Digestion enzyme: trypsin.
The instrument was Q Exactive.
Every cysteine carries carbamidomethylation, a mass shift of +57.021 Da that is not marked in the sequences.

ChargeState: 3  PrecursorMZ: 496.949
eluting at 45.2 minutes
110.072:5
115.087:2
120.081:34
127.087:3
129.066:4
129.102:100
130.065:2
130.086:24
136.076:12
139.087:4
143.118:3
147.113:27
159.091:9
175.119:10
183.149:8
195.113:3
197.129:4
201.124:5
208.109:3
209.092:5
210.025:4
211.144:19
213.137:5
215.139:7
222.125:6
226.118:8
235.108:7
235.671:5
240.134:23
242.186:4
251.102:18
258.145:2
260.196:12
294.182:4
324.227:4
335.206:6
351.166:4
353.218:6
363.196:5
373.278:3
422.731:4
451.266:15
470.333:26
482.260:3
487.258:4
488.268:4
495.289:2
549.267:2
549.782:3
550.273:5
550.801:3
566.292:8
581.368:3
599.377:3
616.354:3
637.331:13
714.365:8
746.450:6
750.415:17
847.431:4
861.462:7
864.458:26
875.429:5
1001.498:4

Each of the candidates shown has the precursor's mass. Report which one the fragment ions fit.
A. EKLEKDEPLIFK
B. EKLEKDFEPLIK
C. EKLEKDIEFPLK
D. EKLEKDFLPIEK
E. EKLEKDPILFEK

Answer: B (EKLEKDFEPLIK). Tally of matched b and y ions: 7 for A, 11 for B, 7 for C, 8 for D and 6 for E.

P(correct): 99%
Ions assigned: 129.102 y1-H2O, 120.081 F immonium, 147.113 y1, 470.333 y4, 130.086 y1-NH3, 240.134 b2-H2O, 260.196 y2, 861.462 y7, 353.218 b3-H2O, 746.450 y6, 363.196 b6-H2O^2, 550.273 b9-NH3^2, 235.671 y4^2, 422.731 y7-NH3^2, 324.227 PLI internal, 487.258 FEPL internal, 1001.498 b8-H2O, 242.186 y2-H2O, 482.260 b4-H2O, 581.368 y5-H2O, 550.801 y9-H2O^2, 599.377 y5, 616.354 y10^2, 373.278 y3, 549.782 b9-H2O^2, 258.145 b2, 495.289 y8^2